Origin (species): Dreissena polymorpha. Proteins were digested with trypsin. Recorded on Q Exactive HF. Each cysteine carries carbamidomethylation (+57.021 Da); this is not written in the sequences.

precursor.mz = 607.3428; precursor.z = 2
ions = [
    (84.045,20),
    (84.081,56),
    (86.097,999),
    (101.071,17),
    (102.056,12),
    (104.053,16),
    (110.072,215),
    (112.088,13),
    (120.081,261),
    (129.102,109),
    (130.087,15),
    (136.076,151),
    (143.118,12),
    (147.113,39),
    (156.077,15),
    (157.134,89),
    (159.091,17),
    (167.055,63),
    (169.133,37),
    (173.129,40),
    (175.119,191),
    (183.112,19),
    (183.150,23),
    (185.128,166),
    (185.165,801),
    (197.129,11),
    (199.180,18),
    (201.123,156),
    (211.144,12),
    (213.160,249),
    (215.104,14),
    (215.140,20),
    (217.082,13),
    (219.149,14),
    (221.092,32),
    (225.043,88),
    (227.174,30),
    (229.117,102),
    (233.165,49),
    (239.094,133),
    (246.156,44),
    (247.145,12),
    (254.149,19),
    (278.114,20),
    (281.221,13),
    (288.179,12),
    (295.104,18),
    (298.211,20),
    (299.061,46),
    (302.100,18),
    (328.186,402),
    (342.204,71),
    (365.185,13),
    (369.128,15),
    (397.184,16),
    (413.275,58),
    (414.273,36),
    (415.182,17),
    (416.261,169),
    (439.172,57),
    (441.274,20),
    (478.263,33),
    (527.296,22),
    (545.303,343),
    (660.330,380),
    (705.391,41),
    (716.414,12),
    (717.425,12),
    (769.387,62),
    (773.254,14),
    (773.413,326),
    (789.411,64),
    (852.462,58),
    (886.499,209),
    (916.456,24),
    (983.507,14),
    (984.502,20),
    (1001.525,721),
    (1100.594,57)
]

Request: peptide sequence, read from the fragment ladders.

For precursor m/z 607.3428 and charge 2+: neutral mass 1212.671 Da.

y series, read from the C-terminus, starting from water plus a proton (19.018):
y1 175.119: +156.101 = R
y2 246.156: +71.037 = A
y4 416.261: +170.105 = a gap that fits A + V, or G + L/I (order open)
y5 545.303: +129.042 = E
y6 660.330: +115.027 = D
y7 773.413: +113.083 = L/I
y8 886.499: +113.086 = L/I
y9 1001.525: +115.026 = D
y10 1100.594: +99.069 = V
Going from the last y ion to the whole peptide (MH+): 113.08 = L/I

b series, reading in from the N-terminus, initial value a proton (1.007):
b2 213.160: +212.153 = a gap that fits L/I + V (order open)
b3 328.186: +115.026 = D
b4 441.274: +113.088 = L/I

So far the sequence reads LVDLLDE{170.105}AR, with masses in place of the unread parts. I and L are not distinguished.

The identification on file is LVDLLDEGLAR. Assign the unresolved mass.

- GL: calculated 170.106, observed 170.105
The peptide's calculated mass is 1212.671 Da.

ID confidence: 99%
Assigned peaks: 175.119 is y1 +R | 246.156 is y2 +A | 416.261 is y4 +GL | 545.303 is y5 +E | 660.330 is y6 +D | 773.413 is y7 +L | 886.499 is y8 +L | 1001.525 is y9 +D | 1100.594 is y10 +V | 213.160 is b2 +LV | 328.186 is b3 +D | 441.274 is b4 +L | 527.296 is y5-H2O | 983.507 is y9-H2O | 984.502 is y9-NH3 | 185.165 is a2 | 413.275 is a4 | 157.134 is LA-CO internal | 185.128 is LA internal | 199.180 is LL-CO internal | 201.123 is DL-CO internal | 215.104 is VD internal | 227.174 is LL internal | 229.117 is DL internal | 302.100 is DEG internal | 342.204 is DLL internal | 415.182 is LDEG internal | 84.045 is immonium E-H2O | 86.097 is immonium L/I | 102.056 is immonium E | 112.088 is immonium R-NH3